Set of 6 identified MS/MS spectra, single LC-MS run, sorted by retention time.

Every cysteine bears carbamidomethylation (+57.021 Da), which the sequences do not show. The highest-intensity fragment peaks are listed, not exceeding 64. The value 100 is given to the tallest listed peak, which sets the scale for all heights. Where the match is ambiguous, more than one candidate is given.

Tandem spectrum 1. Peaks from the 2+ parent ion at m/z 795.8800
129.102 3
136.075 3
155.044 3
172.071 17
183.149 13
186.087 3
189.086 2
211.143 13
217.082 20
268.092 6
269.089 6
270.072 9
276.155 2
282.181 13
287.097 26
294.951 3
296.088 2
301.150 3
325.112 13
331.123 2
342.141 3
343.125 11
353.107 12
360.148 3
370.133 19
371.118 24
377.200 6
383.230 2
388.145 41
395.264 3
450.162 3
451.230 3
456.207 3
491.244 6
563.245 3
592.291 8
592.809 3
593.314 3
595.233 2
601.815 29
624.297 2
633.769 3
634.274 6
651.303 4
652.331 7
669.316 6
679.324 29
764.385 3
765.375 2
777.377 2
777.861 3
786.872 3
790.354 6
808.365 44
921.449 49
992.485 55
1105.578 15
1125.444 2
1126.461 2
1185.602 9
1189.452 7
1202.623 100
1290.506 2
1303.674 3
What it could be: {"GNDTPLALESTNTEK picked at isotope +1": "strong, 90%"}
Modifications: none | Formula: C65H108N18O28 | Share of listed intensity explained: 86% | Backbone bonds with an ion: 12 of 14 | Taxon: Homo sapiens | Order not fixed by the main ion series: G1-N2, E14-K15
Peak assignments:
- y1-H2O, 129.102
- b2-NH3, 155.044
- b2, 172.071
- PL-CO internal, 183.149
- ST internal, 189.086
- PL internal, 211.143
- DT internal, 217.082
- b3-H2O, 269.089
- b3-NH3, 270.072
- y2, 276.155
- PLA internal, 282.181
- b3, 287.097
- NDT internal, 331.123
- a4, 360.148
- b4-H2O, 370.133
- b4-NH3, 371.118
- y3, 377.200
- TPLA internal, 383.230
- b4, 388.145
- PLAL internal, 395.264
- y4, 491.244
- y5, 592.291
- y11-H2O²⁺, 592.809
- y11-H2O²⁺ M+1, 593.314
- y11²⁺, 601.815
- b7-H2O, 651.303
- y12²⁺, 652.331
- b7, 669.316
- y6, 679.324
- b8-H2O, 764.385
- b8-NH3, 765.375
- precursor-NH3²⁺, 786.872
- y7-H2O, 790.354
- y7, 808.365
- y8, 921.449
- y9, 992.485
- y10, 1105.578
- y11-NH3, 1185.602
- y11, 1202.623
- y12, 1303.674

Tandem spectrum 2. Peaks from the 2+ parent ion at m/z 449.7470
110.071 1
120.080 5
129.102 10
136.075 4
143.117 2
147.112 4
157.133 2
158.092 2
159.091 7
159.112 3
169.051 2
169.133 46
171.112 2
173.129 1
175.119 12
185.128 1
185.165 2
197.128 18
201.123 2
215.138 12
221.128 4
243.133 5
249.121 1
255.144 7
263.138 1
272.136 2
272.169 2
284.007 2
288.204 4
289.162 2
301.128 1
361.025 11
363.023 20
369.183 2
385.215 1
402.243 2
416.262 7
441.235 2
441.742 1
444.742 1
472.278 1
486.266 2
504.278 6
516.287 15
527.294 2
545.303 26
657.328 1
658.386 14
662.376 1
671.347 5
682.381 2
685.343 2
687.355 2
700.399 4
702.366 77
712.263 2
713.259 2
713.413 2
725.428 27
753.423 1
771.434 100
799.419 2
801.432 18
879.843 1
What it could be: {"PVWNINR": "very strong, 99%"}
Modifications: none | Formula: C41H63N13O10 | Precursor error: -2.9 ppm | Share of listed intensity explained: 39% | Backbone bonds with an ion: 6 of 6 | Taxon: Homo sapiens | Order not fixed by the main ion series: none
Peak assignments:
- y1-NH3, 158.092
- Imm-W, 159.091
- a2, 169.133
- y1, 175.119
- b2, 197.128
- y2-NH3, 272.136
- y2, 289.162
- y3-NH3, 385.215
- y3, 402.243
- precursor-NH3²⁺, 441.235
- y4, 516.287
- y5-NH3, 685.343
- y5, 702.366
- y6, 801.432

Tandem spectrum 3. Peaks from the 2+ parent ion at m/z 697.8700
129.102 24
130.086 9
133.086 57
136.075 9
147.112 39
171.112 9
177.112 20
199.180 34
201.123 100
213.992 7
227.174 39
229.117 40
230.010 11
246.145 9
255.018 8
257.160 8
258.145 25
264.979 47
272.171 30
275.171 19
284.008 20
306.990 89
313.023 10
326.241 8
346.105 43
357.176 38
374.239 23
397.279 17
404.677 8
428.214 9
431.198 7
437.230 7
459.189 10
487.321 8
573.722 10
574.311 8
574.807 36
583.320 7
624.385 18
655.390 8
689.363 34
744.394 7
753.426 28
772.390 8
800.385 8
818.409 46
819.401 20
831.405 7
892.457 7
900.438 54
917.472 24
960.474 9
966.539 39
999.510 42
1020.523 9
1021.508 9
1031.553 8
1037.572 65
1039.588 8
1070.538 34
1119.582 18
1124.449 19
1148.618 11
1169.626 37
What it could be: {"DLQANVEHLVQK picked at isotope +1": "strong, 90%"}
Modifications: none | Formula: C60H100N18O20 | Share of listed intensity explained: 38% | Backbone bonds with an ion: 9 of 11 | Taxon: Homo sapiens | Order not fixed by the main ion series: D1-L2, N5-V6
Peak assignments:
- y1-H2O, 129.102
- y1-NH3, 130.086
- y1, 147.112
- a2, 201.123
- b2, 229.117
- y2-H2O, 257.160
- y2-NH3, 258.145
- y2, 275.171
- b3, 357.176
- y3, 374.239
- b4, 428.214
- y4, 487.321
- y10-H2O²⁺, 574.311
- y10-NH3²⁺, 574.807
- y10²⁺, 583.320
- y5, 624.385
- y6, 753.426
- y8, 966.539
- y9, 1037.572
- b10, 1119.582

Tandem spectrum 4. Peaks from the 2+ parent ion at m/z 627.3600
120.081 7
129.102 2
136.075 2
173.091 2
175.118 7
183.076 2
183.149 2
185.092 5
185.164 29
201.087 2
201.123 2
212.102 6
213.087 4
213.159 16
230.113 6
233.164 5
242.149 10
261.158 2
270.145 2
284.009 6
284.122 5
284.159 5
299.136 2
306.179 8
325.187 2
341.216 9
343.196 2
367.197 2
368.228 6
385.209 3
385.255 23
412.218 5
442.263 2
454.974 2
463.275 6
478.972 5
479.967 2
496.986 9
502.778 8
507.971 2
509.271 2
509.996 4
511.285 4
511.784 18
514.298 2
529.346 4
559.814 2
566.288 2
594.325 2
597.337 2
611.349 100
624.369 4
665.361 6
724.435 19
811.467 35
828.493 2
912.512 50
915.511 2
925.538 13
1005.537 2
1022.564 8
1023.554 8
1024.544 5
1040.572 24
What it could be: {"VLQTSLPEPLR picked at isotope +1": "strong, 90%"}
Modifications: none | Formula: C56H97N15O17 | Share of listed intensity explained: 73% | Backbone bonds with an ion: 8 of 10 | Taxon: Homo sapiens | Order not fixed by the main ion series: V1-L2, P9-L10
Peak assignments:
- y1, 175.118
- a2, 185.164
- SL internal, 201.123
- QT-H2O internal, 212.102
- b2, 213.159
- QT internal, 230.113
- LQ internal, 242.149
- y5²⁺, 306.179
- LQT-H2O internal, 325.187
- b3, 341.216
- LQT internal, 343.196
- y3-NH3, 368.228
- y3, 385.255
- b4, 442.263
- b5-H2O, 511.285
- y9-H2O²⁺, 511.784
- y4, 514.298
- y5-NH3, 594.325
- y5, 611.349
- b6-H2O, 624.369
- y6, 724.435
- y7, 811.467
- y8, 912.512
- y9-H2O, 1022.564
- y9, 1040.572

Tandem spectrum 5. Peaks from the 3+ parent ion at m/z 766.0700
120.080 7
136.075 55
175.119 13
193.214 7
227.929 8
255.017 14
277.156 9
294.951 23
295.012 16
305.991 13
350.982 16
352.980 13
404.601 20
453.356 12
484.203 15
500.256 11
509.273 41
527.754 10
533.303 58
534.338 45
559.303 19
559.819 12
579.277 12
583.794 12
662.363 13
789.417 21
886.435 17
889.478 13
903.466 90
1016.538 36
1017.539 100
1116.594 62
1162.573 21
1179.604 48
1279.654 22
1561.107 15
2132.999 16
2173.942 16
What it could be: {"IGHLLPEEQVYLNQQSGTIR picked at isotope +1": "strong, 90%"}
Modifications: none | Formula: C101H163N29O32 | Share of listed intensity explained: 71% | Backbone bonds with an ion: 9 of 19 | Taxon: Homo sapiens | Order not fixed by the main ion series: I1-L5, P6-E8, S16-I19
Peak assignments:
- Imm-Y, 136.075
- y1, 175.119
- YL internal, 277.156
- PEEQ internal, 484.203
- y9-NH3²⁺, 500.256
- b9²⁺, 509.273
- y5, 533.303
- b5, 534.338
- y7, 789.417
- y8-NH3, 886.435
- b8, 889.478
- y8, 903.466
- y9, 1016.538
- b9, 1017.539
- b10, 1116.594
- y10-NH3, 1162.573
- y10, 1179.604
- b11, 1279.654

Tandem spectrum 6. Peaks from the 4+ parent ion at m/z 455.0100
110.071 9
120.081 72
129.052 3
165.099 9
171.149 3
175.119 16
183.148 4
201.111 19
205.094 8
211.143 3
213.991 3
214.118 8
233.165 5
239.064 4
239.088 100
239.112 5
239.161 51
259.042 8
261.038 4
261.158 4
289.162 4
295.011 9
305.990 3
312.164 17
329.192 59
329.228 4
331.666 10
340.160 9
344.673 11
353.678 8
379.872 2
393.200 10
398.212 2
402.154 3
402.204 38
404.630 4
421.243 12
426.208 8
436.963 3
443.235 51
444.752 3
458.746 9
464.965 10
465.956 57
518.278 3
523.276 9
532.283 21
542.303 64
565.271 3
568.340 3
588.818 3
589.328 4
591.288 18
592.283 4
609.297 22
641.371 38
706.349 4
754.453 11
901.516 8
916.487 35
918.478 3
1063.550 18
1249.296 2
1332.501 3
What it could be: {"TTHPATPPIFLVVNPGR": "strong, 90%"}
Modifications: none | Formula: C84H133N23O22 | Precursor error: +6.2 ppm | Share of listed intensity explained: 63% | Backbone bonds with an ion: 11 of 16 | Taxon: Homo sapiens | Order not fixed by the main ion series: T1-H3, P4-T6, P15-G16
Peak assignments:
- Imm-H, 110.071
- Imm-F, 120.081
- y3²⁺, 165.099
- y1, 175.119
- PI-CO internal, 183.148
- PI internal, 211.143
- VN internal, 214.118
- IF-CO internal, 233.165
- TH internal, 239.112
- IF internal, 261.158
- a3, 312.164
- y3, 329.192
- b3, 340.160
- b7-H2O²⁺, 344.673
- b7²⁺, 353.678
- b8-H2O²⁺, 393.200
- b8²⁺, 402.204
- y4-NH3, 426.208
- y4, 443.235
- b9²⁺, 458.746
- b10-H2O²⁺, 523.276
- b10²⁺, 532.283
- y5, 542.303
- b11²⁺, 588.818
- b6-H2O, 591.288
- b6, 609.297
- y6, 641.371
- b7, 706.349
- y7, 754.453
- y8, 901.516
- b9, 916.487
- b10, 1063.550

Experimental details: The sample originates from Homo sapiens. Proteolytic enzyme: trypsin. The fragmentation method was HCD.